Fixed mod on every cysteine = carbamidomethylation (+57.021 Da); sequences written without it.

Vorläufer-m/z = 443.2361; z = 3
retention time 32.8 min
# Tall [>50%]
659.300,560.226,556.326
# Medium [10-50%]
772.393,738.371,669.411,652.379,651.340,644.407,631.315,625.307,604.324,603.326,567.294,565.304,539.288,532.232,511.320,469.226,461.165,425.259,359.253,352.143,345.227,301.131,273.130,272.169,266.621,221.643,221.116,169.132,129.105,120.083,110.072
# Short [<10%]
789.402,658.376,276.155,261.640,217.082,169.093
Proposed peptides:
  HYCVVLNPVAR, probability 0.99
Theoretical neutral mass: 1326.6867 Da; Error: -0.2 ppm; Share of listed intensity explained: 52%; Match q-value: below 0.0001; Stretches of unproven order: H1-Y2, V9-R11
Ions assigned: H immonium (110.07), y4^2 (221.64), a2 (273.13), b2 (301.13), y3 (345.23), y4-NH3 (425.26), b3 (461.17), y5-NH3 (539.29), y5 (556.33), b4 (560.23), y6-NH3 (652.38), b5 (659.30), y6 (669.41), b6 (772.39)

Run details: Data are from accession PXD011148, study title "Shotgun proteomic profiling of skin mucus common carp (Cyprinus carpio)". The sample material stems from Cyprinus carpio. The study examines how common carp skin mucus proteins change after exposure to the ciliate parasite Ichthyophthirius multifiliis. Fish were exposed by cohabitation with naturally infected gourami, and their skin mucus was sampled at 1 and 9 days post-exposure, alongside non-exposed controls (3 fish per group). Digestion was done with trypsin. Tandem mass spectra were obtained on TripleTOF 5600.